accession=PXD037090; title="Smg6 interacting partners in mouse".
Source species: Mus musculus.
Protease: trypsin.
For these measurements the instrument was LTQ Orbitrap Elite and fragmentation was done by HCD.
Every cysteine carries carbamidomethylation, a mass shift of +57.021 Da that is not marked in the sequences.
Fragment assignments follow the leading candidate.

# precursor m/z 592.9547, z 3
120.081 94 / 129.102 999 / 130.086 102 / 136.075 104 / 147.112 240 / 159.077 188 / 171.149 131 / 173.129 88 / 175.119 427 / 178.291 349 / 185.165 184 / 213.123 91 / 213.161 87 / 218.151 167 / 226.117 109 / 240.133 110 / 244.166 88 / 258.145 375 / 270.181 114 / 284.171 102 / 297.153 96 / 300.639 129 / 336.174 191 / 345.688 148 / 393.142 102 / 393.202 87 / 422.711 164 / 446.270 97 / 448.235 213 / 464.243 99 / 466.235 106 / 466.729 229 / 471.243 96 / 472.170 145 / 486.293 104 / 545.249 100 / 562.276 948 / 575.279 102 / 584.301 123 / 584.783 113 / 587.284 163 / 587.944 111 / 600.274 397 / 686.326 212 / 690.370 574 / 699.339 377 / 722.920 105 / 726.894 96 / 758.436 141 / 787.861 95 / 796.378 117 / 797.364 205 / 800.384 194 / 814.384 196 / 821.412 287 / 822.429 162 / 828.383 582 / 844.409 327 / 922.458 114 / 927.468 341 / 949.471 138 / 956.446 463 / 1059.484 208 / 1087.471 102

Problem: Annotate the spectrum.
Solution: 175.119 y1; 448.235 y3; 562.276 y4; 690.370 y5; 345.688 y5++; 821.412 y6; 949.471 y7; 796.378 y12++; 600.274 b5; 300.639 b5++; 699.339 b6; 828.383 b7; 956.446 b8; 1087.471 b9; 545.249 y4-NH3; 466.729 y7-NH3++; 787.861 y12-NH3++; 800.384 a7; 1059.484 a9; 587.284 prec-NH3+++

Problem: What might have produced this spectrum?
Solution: GQREEVEQMKNCLR
Chance of being right: 99%

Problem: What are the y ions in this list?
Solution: y1, y3, y4, y5, y6, y7 and y12.

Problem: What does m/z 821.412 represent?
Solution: m/z 821.412 is labelled y6, which refers to the last 6 residues (MKNCLR), charge 1+.